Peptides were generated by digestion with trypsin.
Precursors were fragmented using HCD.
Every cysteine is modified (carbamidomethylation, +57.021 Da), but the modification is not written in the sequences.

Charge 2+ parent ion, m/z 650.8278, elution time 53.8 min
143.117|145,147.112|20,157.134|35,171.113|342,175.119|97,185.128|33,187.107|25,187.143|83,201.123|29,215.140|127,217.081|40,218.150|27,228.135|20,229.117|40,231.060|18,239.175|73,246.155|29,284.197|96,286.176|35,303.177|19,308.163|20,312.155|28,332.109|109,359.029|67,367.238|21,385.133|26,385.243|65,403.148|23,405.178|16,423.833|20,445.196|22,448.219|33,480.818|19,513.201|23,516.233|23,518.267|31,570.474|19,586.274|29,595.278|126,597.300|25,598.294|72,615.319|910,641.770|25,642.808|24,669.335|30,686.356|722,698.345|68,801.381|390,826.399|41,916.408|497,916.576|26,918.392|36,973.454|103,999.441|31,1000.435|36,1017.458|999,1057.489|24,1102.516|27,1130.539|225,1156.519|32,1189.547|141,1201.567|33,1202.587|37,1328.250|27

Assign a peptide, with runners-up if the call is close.
VAITDDAPSQQR - 0.99

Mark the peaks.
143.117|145 a2,147.112|20 unknown,157.134|35 int AI-CO,171.113|342 b2,175.119|97 y1,185.128|33 int AI,187.107|25 unknown,187.143|83 int IT-CO,201.123|29 unknown,215.140|127 int IT,217.081|40 int TD,218.150|27 unknown,228.135|20 unknown,229.117|40 unknown,231.060|18 int DD,239.175|73 unknown,246.155|29 unknown,284.197|96 b3,286.176|35 int AIT,303.177|19 y2,308.163|20 unknown,312.155|28 unknown,332.109|109 int TDD,359.029|67 unknown,367.238|21 unknown,385.133|26 unknown,385.243|65 b4,403.148|23 int TDDA,405.178|16 unknown,423.833|20 unknown,445.196|22 unknown,448.219|33 unknown,480.818|19 unknown,513.201|23 unknown,516.233|23 unknown,518.267|31 y4,570.474|19 unknown,586.274|29 unknown,595.278|126 unknown,597.300|25 unknown,598.294|72 y5-NH3,615.319|910 y5,641.770|25 unknown,642.808|24 unknown,669.335|30 y6-NH3,686.356|722 y6,698.345|68 unknown,801.381|390 y7,826.399|41 unknown,916.408|497 y8,916.576|26 unknown,918.392|36 unknown,973.454|103 unknown,999.441|31 y9-H2O,1000.435|36 y9-NH3,1017.458|999 y9,1057.489|24 unknown,1102.516|27 unknown,1130.539|225 y10,1156.519|32 unknown,1189.547|141 unknown,1201.567|33 y11,1202.587|37 unknown,1328.250|27 unknown

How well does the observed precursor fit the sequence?
The theoretical value, m/z 650.8282, yields a relative error of -0.6 ppm.